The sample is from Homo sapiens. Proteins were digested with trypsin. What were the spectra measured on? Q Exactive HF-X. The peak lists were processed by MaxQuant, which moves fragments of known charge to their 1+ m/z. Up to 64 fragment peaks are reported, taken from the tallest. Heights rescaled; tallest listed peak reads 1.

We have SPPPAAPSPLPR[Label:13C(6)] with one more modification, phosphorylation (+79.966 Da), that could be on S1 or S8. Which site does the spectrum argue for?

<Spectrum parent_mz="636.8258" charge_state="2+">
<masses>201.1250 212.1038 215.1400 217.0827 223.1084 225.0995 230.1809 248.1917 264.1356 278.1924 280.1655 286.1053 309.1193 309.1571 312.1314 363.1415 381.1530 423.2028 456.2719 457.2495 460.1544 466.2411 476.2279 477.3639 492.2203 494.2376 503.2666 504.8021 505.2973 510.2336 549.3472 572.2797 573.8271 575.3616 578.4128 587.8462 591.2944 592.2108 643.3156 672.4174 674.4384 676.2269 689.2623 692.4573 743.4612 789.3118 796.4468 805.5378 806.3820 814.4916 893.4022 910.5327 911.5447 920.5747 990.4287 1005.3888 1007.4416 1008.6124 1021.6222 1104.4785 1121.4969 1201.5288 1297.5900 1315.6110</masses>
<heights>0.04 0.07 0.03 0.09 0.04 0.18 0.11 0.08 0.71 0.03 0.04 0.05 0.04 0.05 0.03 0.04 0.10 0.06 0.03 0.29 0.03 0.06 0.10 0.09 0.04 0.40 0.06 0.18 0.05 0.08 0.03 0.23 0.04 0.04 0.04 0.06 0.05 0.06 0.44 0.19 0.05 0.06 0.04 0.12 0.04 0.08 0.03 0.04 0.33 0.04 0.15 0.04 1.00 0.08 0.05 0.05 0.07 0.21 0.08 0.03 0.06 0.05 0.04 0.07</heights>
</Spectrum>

The position is S1, as in S[Phospho]PPPAAPSPLPR[Label:13C(6)]. A modification at S1 accounts for y6 at 672.4174, y9 at 911.5447 and y10 at 1008.6124, whereas one at S8 does not.

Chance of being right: 0.99
Identified fragments: {"b3-H3PO4": 264.14, "y2": 278.19, "y9²⁺": 456.27, "b6-H3PO4": 503.27, "y10²⁺": 504.80, "y5": 575.36, "prec-H3PO4²⁺": 587.85, "y6": 672.42, "y7": 743.46, "y8": 814.49, "y9": 911.54, "y10": 1008.61}